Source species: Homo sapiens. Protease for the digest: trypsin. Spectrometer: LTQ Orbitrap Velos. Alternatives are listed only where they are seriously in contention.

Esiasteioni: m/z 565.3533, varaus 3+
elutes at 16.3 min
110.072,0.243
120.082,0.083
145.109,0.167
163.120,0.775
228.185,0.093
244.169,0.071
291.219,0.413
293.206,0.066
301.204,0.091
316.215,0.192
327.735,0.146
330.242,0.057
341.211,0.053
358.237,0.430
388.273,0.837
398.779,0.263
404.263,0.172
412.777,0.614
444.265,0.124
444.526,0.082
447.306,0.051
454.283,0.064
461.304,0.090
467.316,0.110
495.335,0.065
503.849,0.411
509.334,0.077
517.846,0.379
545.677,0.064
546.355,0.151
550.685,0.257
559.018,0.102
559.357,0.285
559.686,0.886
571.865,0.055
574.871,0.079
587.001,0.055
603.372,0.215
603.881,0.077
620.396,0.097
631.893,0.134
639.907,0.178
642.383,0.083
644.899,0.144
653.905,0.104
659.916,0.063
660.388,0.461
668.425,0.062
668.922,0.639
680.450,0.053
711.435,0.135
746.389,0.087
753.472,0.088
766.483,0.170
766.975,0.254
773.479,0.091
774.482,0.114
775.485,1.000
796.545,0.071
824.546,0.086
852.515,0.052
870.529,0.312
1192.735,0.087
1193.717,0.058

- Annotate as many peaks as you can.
    291.219 y1
  388.273 y2
  603.372 y5
  660.388 y6
  773.479 y7
  870.529 y8
  571.865 y9(2+)
  620.396 y10(2+)
  668.922 y11(2+)
  358.237 b2
  824.546 b5
  412.777 b5(2+)
  461.304 b6(2+)
  517.846 b7(2+)
  546.355 b8(2+)
  574.871 b9(2+)
  653.905 b11(2+)
  642.383 y6-H2O
  852.515 y8-H2O
  659.916 y11-H2O(2+)
  341.211 b2-NH3
  404.263 b5-NH3(2+)
  509.334 b7-NH3(2+)
  644.899 b11-H2O(2+)
  330.242 a2
  796.545 a5
  559.357 prec-H2O(3+)
  559.686 prec-NH3(3+)
  467.316 PPK(+144.10) internal

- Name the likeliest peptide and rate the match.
  (+144.10)-GRPPK(+144.10)PLGGGTPK(+144.10) (confident)

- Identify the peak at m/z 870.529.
  The peak at m/z 870.529 is assigned to y8, which represents the last 8 residues (PLGGGTPK), charge 1+.

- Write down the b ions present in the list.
  b2, b5, b6, b7, b8, b9 and b11.

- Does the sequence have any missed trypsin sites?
  Missed cleavages: none.

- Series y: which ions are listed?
  y1, y2, y5, y6, y7, y8, y9, y10 and y11.